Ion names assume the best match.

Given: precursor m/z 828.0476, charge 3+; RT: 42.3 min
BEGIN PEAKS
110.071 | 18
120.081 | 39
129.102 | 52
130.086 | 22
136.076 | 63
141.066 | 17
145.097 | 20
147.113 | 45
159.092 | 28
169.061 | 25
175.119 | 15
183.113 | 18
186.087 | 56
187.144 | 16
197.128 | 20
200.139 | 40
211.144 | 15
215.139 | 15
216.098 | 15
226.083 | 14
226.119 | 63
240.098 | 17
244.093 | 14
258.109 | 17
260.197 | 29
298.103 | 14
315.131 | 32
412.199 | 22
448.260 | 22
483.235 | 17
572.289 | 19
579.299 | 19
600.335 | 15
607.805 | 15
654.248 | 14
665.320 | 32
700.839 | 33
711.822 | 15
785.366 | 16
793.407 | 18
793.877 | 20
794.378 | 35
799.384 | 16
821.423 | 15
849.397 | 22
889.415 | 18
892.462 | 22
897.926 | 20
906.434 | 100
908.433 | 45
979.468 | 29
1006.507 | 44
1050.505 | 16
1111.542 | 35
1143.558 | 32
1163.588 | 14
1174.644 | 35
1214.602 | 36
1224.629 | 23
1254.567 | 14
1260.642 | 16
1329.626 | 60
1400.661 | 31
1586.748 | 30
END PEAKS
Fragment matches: {"y1 +K": 147.113, "y2 +L": 260.197, "y4 +GM": 448.260, "y5 +M": 579.299, "y7 +EL": 821.423, "y8 +A": 892.462, "y9 +N": 1006.507, "y10 +H": 1143.558, "y10++": 572.289, "y11 +A": 1214.602, "y11++": 607.805, "y12 +N[Deamidated]": 1329.626, "y12++": 665.320, "y13 +A": 1400.661, "y13++": 700.839, "y14 +W": 1586.748, "y14++": 793.877, "y16++ +PQ": 906.434, "b2 +AN": 186.087, "b3 +E": 315.131, "y1-H2O": 129.102, "y1-NH3": 130.086, "y14-NH3++": 785.366, "y15-NH3++": 849.397, "y16-NH3++": 897.926, "b2-NH3": 169.061, "b3-NH3": 298.103, "b6-NH3": 654.248, "NE-CO internal": 216.098, "NE-H2O internal": 226.083, "PQ internal": 226.119, "EQ-H2O internal": 240.098, "NE internal": 244.093, "EQ internal": 258.109, "PQW internal": 412.199, "PQWA internal": 483.235, "immonium H": 110.071, "immonium W": 159.092, "y14++ isotope": 794.378}
First choice: ANEQNNPQWAN[Deamidated]AHNAELMGMLK, probability 0.99
Mods: deamidation on N11
Calculated monoisotopic mass: 2481.1165 Da
Intensity explained: 66%
Order taken from the database: A1-N2, Q4-N6, P7-Q8, E16-L17, G19-M20

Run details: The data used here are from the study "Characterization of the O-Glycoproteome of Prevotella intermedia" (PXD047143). The sample analysed here came from Prevotella intermedia ATCC 25611 = DSM 20706. The digestion used trypsin. Measured on Orbitrap Fusion Lumos.